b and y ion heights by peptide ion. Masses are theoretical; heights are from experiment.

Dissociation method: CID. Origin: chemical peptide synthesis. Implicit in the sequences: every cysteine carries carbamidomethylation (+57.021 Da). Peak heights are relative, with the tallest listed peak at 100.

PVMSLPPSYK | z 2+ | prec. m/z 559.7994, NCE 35
197.1284	25	b2
296.1605	1	y5^2
310.1761	3	y2
328.1689	13	b3
396.2185	2	y7^2
397.2082	8	y3
415.2010	10	b4
461.7388	5	y8^2
494.2609	6	y4
511.2730	6	y9^2
528.2850	42	b5
591.3137	100	y5
625.3378	4	b6
704.3978	16	y6
722.3906	1	b7
791.4298	42	y7
809.4226	2	b8
922.4703	96	y8
972.4859	10	b9
1021.5387	5	y9

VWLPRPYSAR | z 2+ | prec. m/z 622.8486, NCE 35
175.1190	6	y1
246.1561	5	y2
286.1550	94	b2
297.1557	2	y5^2
333.1881	4	y3
375.2063	4	y6^2
375.2265	4	b6^2
399.2391	13	b3
423.7327	58	y7^2
480.2747	31	y8^2
496.2514	7	y4
496.2918	7	b4
500.2742	5	b8^2
573.3143	32	y9^2
593.3042	100	y5
652.3929	21	b5
749.4053	3	y6
749.4457	3	b6
846.4581	41	y7
912.5090	12	b7
959.5421	9	y8
999.5411	9	b8
1070.5781	79	b9
1145.6215	2	y9

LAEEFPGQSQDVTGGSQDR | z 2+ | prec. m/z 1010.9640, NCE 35
290.1459	1	y2
314.1711	1	b3
418.2045	2	y3
443.2137	5	b4
505.2365	3	y4
562.2579	11	y5
575.2602	1	y11^2
590.2820	14	b5
619.2794	19	y6
639.2895	1	y12^2
667.8002	1	y13^2
687.3348	2	b6
716.3266	40	y14^2
720.3271	32	y7
744.3563	2	b7
789.8608	32	y15^2
819.3955	10	y8
854.3821	6	y16^2
872.4149	12	b8
918.9034	9	y17^2
934.4225	11	y9
959.4469	4	b9
1062.4811	7	y10
1087.5055	4	b10
1149.5131	29	y11
1202.5323	4	b11
1277.5717	3	y12
1301.6008	16	b12
1334.5931	7	y13
1402.6486	8	b13
1431.6459	100	y14
1459.6699	3	b14
1516.6914	2	b15
1578.7142	8	y15
1603.7235	2	b16
1707.7568	1	y16
1731.7820	1	b17
1836.7994	1	y17
1846.8090	2	b18

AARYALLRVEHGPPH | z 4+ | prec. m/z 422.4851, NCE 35
127.0684	1	y2^2
143.0815	1	b2
156.0768	14	y1
175.5948	2	y3^2
204.1055	7	y4^2
225.1066	1	y6^3
231.6266	1	b4^2
253.1295	19	y2
267.1452	3	b5^2
272.6350	6	y5^2
299.1826	2	b3
305.8556	1	b8^3
310.1631	10	y8^3
323.6872	1	b6^2
337.1562	1	y6^2
338.8784	1	b9^3
347.8578	2	y9^3
350.1823	14	y3
380.2292	1	b7^2
385.5525	3	y10^3
386.6905	2	y7^2
407.2037	49	y4
409.2315	3	y11^3
427.5789	24	b11^3
446.5861	38	b12^3
458.2798	6	b8^2
462.2459	2	b4
463.5860	2	y12^3
464.7410	3	y8^2
478.9370	34	b13^3
507.8140	6	b9^2
511.2879	6	b14^3
515.6197	5	y13^3
521.2831	16	y9^2
533.2831	11	b5
539.2987	9	y14^3
544.2626	2	y5
572.3353	100	b10^2
577.8251	5	y10^2
613.3436	1	y11^2
640.8647	27	b11^2
646.3671	4	b6
669.3755	37	b12^2
673.3052	1	y6
694.8753	1	y12^2
717.9019	1	b13^2
759.4512	1	b7
766.4282	1	b14^2
772.3737	1	y7
1014.6207	1	b9
1143.6633	1	b10

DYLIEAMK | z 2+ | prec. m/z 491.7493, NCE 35
147.1128	2	y1
278.1533	4	y2
279.0975	41	b2
296.1622	1	y5^2
349.1904	8	y3
352.7042	1	y6^2
392.1816	32	b3
434.2359	3	y7^2
478.2330	35	y4
505.2657	10	b4
591.3171	77	y5
634.3083	4	b5
704.4011	100	y6
705.3454	29	b6
836.3859	8	b7
867.4645	1	y7

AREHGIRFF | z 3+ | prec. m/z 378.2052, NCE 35
166.0863	12	y1
228.1455	5	b2
235.1315	1	y3^2
247.6271	90	b4^2
276.1379	33	b5^2
291.6736	1	y4^2
313.1547	6	y2
320.1843	7	y5^2
332.6799	7	b6^2
357.1881	16	b3
388.7137	11	y6^2
410.7305	22	b7^2
453.2350	2	y7^2
469.2558	39	y3
484.2647	15	b8^2
494.2470	28	b4
551.2685	8	b5
582.3398	28	y4
639.3613	100	y5
664.3525	1	b6
776.4202	1	y6
905.4628	1	y7